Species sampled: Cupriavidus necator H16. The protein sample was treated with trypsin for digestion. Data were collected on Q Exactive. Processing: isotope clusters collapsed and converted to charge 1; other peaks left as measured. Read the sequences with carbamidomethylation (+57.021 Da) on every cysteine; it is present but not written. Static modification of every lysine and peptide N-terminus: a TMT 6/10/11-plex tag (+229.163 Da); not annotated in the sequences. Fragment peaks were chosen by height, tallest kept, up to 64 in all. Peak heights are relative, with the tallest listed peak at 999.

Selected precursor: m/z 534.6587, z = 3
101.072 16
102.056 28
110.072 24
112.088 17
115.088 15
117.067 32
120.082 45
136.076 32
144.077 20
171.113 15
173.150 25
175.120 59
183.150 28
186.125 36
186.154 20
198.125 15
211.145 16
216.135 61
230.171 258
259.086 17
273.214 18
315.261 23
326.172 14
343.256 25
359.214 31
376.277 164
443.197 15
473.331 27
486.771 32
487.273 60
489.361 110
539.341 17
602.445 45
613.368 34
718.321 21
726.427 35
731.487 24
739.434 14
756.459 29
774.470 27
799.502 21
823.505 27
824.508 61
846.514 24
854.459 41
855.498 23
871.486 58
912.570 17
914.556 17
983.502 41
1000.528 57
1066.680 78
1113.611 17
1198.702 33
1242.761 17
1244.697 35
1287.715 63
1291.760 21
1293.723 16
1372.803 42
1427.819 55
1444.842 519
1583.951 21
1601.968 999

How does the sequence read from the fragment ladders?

Precursor neutral mass is 1600.954 Da (m/z 534.6587, charge state 3+).

Reading the y ions from the C-terminus, with water plus a proton (19.018) as the start:
y1 376.277: +357.259 = K(+229.16)
y2 489.361: +113.084 = L/I
y3 602.445: +113.084 = L/I
y4 731.487: +129.042 = E
y5 846.514: +115.027 = D
Difference between MH+ and the last y ion: 755.45 = a gap (residues unknown)

b fragments, read from the N-terminus, starting with one proton (1.007):
b1 359.214: +358.207 = E with the terminal +229.16
b2 487.273: +128.059 = Q
b4 756.459: +269.186 = a gap, perhaps L/I + R
b5 871.486: +115.027 = D
b6 1000.528: +129.042 = E
b7 1113.611: +113.083 = L/I
How far from the last b ion to MH+ minus water? 470.34 = a gap, perhaps K(+229.16) + L/I

So far the sequence reads EQ<gap 269.186>DELLK, with masses in place of the unread parts. Each L may be isoleucine.

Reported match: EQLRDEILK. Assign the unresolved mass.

269.186: LR, 269.185 by calculation
Calculated mass 1600.955 Da; observed 1600.954 Da.

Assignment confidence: 99%
Marked peaks: y1 at 376.28 | y2 at 489.36 | y3 at 602.45 | y4 at 731.49 | y5 at 846.51 | b1 at 359.21 | b2 at 487.27 | b4 at 756.46 | b5 at 871.49 | b6 at 1000.53 | b7 at 1113.61 | b4-NH3 at 739.43 | b5-NH3 at 854.46 | b6-NH3 at 983.50 | precursor at 1601.97 | imm. Q at 101.07 | imm. E at 102.06 | imm. R-NH3 at 112.09 | tag ion at 230.17